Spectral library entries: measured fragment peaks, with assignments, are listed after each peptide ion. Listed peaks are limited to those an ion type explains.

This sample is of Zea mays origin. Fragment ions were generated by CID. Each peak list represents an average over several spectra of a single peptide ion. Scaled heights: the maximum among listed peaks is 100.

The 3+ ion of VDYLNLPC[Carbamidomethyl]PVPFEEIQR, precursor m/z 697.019
357.152 / 2 C[Carbamidomethyl]PV internal
378.157 / 5 b3
459.730 / 19 y7++
491.243 / 5 b4
545.295 / 4 y4
588.258 / 4 b5-NH3
605.284 / 11 b5
674.340 / 9 y5
686.328 / 10 y11++
690.375 / 4 a6
700.358 / 3 b6-H2O
701.339 / 9 b6-NH3
718.367 / 30 b6
815.416 / 6 b7
821.403 / 11 y6
918.455 / 100 y7
947.447 / 3 a8
958.430 / 5 b8-NH3
975.446 / 20 b8
1114.577 / 9 y9
1171.572 / 4 b10
Confidence in the match: high, 99%

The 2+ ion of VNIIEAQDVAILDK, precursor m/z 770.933
214.114 / 28 b2
262.134 / 8 y2
327.197 / 52 b3
375.217 / 18 y3
440.280 / 21 b4
470.253 / 9 NIIE internal
488.301 / 13 y4
552.298 / 8 b5-NH3
559.337 / 22 y5
569.321 / 16 b5
640.356 / 12 b6
658.404 / 11 y6
664.370 / 9 y12++
762.408 / 7 precursor-NH3++
773.430 / 25 y7
883.432 / 7 b8
884.458 / 8 y8-NH3
901.486 / 41 y8
954.499 / 6 a9
972.524 / 71 y9
982.511 / 6 b9
1053.546 / 8 b10
1083.553 / 7 y10-H2O
1101.564 / 100 y10
1214.647 / 49 y11
1327.729 / 11 y12
Confidence in the match: high, 99%